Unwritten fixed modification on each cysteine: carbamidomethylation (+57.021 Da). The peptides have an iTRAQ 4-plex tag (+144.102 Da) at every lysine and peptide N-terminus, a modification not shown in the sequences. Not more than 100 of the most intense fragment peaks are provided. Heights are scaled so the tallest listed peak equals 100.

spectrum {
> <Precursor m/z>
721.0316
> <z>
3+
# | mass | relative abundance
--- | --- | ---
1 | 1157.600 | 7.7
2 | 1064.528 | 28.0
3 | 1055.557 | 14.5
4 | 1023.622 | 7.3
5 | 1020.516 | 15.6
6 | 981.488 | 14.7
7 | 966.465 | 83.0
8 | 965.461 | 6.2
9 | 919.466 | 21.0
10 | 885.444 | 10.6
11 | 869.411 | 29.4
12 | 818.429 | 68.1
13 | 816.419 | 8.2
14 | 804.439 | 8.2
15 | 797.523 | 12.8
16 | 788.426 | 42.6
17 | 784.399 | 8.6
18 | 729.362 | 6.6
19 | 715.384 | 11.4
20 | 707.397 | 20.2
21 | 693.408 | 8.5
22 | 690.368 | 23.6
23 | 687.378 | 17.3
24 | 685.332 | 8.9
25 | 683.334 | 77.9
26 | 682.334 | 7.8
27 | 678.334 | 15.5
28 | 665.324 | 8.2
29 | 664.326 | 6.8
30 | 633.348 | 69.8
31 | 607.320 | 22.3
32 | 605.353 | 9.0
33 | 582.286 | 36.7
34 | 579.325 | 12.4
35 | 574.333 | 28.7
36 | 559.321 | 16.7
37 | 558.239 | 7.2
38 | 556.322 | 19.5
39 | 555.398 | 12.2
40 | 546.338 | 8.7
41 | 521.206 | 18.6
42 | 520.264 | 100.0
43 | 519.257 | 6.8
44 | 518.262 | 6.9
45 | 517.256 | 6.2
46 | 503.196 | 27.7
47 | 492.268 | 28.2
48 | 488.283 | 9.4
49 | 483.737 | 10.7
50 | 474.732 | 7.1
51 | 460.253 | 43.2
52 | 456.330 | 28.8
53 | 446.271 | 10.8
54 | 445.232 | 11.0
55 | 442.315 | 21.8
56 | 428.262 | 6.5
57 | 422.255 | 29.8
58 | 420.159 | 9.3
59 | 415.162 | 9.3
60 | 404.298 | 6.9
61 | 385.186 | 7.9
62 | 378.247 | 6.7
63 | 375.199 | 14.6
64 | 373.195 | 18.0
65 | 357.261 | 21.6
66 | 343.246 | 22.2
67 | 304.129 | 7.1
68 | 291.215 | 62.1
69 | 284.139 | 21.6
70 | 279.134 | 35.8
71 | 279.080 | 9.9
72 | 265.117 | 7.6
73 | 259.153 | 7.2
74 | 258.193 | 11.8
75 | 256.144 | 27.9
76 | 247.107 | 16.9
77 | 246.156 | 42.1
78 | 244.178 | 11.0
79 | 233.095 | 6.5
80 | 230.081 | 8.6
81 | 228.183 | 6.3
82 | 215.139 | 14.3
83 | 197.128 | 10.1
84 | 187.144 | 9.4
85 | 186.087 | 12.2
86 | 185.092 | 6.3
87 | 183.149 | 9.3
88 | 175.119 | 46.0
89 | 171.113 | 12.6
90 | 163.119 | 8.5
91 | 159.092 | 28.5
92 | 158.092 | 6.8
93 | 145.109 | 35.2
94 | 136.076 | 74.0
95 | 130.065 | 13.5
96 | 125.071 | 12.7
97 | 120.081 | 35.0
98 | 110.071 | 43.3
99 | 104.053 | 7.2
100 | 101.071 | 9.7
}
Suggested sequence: NNFIGQYTLPWTCMK
Conf.: 99%
Formula: C93[13C]6H149N23[15N]2O25S2
Explained intensity: 52%
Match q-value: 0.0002
Taxon: Mus musculus
Precursor neutral mass: 2160.073 Da
Order not shown by the fragments: T8-L9
Assignments:
  291.215 y1
  422.255 y2
  582.286 y3
  683.334 y4
  869.411 y5
  966.465 y6
  483.737 y6²⁺
  259.153 b1
  373.195 b2
  520.264 b3
  633.348 b4
  690.368 b5
  818.429 b6
  981.488 b7
  665.324 y4-H2O
  474.732 y6-H2O²⁺
  1064.528 b8-H2O
  492.268 a3
  605.353 a4
  158.092 int GQ-CO
  171.113 int IG
  186.087 int GQ
  187.144 int TL-CO
  197.128 int TL-H2O
  215.139 int TL
  247.107 int YT-H2O
  256.144 int PW-CO
  265.117 int YT
  284.139 int PW
  385.186 int PWT
  101.071 imm. Q
  104.053 imm. M
  120.081 imm. F
  136.076 imm. Y
  159.092 imm. W
  145.109 whole tag

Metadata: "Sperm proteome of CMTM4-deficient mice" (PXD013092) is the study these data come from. Species sampled: Mus musculus. Protease used: trypsin. Instrument: Q Exactive.